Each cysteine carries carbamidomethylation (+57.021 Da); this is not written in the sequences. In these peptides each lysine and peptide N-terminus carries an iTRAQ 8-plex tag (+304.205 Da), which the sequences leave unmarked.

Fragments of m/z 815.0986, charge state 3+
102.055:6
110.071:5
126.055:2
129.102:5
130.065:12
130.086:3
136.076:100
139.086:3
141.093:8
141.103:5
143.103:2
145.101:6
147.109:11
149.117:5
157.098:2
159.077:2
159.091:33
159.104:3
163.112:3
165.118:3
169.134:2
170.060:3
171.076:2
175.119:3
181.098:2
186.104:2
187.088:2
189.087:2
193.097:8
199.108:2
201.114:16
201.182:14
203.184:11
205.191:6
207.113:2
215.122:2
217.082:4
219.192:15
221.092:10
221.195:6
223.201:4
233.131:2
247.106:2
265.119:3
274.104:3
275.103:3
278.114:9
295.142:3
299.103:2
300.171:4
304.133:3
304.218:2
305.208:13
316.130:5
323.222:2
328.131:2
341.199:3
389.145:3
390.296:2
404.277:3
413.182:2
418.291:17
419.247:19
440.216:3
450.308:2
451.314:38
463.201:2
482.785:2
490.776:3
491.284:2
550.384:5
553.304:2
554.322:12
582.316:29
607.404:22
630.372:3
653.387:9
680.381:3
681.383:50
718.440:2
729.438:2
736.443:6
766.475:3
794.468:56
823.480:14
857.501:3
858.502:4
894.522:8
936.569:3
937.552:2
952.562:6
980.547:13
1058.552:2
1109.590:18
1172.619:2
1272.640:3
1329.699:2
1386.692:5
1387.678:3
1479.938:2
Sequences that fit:
1. NYVLWEYGGYASEGVK (0.99)
Calculated monoisotopic mass: 2442.2681 Da
Explained intensity: 62%
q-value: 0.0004
Observed mass: 2442.274 Da
Annotated peaks: 102.06 [E immonium] | 129.10 [int GV-CO] | 136.08 [Y immonium] | 157.10 [int GV] | 159.08 [int AS] | 159.09 [W immonium] | 189.09 [int SE-CO] | 193.10 [int YG-CO] | 217.08 [int SE] | 221.09 [int YG] | 274.10 [int SEG] | 278.11 [int YGG] | 300.17 [int LW] | 316.13 [int WE] | 451.31 [y1] | 550.38 [y2] | 554.32 [a2] | 582.32 [b2] | 607.40 [y3] | 653.39 [a3] | 681.38 [b3] | 718.44 [y4-H2O] | 736.44 [y4] | 766.48 [a4] | 794.47 [b4] | 823.48 [y5] | 894.52 [y6] | 980.55 [b5] | 1109.59 [b6] | 1272.64 [b7] | 1386.69 [b9]

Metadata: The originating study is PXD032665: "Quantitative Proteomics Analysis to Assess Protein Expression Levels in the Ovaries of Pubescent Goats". Material from Capra hircus was analysed. Sample details: strain: Anhui white goat; material: ovary; itraq mix: prepubertal and pubertal ovaries. Proteins were proteolysed with trypsin. Which instrument? Q Exactive HF.